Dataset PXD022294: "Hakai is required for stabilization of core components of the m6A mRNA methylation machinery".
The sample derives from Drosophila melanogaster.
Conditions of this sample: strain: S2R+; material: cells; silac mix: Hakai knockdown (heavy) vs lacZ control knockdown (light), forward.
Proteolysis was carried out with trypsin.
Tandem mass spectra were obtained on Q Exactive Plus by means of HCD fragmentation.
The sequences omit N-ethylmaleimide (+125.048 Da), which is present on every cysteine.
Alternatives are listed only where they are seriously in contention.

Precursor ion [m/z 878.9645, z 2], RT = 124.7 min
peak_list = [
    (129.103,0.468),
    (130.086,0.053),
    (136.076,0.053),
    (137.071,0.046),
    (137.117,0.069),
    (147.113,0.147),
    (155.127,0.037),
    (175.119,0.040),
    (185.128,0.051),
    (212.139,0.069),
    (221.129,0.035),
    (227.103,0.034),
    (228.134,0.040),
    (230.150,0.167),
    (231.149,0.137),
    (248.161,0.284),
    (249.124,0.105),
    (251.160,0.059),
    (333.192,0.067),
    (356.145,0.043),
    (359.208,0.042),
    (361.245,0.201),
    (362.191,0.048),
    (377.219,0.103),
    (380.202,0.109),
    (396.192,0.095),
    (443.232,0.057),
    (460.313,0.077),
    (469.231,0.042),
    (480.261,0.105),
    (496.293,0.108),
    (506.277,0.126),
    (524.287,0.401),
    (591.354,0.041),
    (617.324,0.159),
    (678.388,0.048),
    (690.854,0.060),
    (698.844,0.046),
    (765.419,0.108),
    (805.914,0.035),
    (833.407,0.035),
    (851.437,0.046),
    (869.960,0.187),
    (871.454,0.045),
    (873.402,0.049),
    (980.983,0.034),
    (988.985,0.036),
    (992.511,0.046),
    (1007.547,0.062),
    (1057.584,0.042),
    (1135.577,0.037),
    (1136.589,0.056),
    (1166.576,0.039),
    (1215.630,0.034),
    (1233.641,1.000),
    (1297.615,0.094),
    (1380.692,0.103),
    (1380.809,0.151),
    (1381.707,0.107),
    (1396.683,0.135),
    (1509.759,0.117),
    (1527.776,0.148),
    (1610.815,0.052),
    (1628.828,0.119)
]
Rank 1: KTFFPEEISSMVLTK
Match confidence: secure
Other possibilities: n/a
PTMs: none
Formula: C81H129N17O24S
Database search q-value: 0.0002
Observed mass: 1755.914 Da
Identified fragments: 147.113 y1, 248.161 y2, 361.245 y3, 460.313 y4, 591.354 y5, 678.388 y6, 765.419 y7, 1007.547 y9, 1136.589 y10, 1233.641 y11, 617.324 y11++, 690.854 y12++, 1527.776 y13, 1628.828 y14, 230.150 b2, 377.219 b3, 524.287 b4, 992.511 b8, 1166.576 b10, 1297.615 b11, 1396.683 b12, 698.844 b12++, 1509.759 b13, 1610.815 b14, 805.914 b14++, 129.103 y1-H2O, 130.086 y1-NH3, 1215.630 y11-H2O, 212.139 b2-H2O, 359.208 b3-H2O, 506.277 b4-H2O, 496.293 a4, 869.960 parent-H2O++, 221.129 internal TF-CO, 227.103 internal PE, 249.124 internal TF, 356.145 internal PEE, 396.192 internal TFF, 469.231 internal PEEI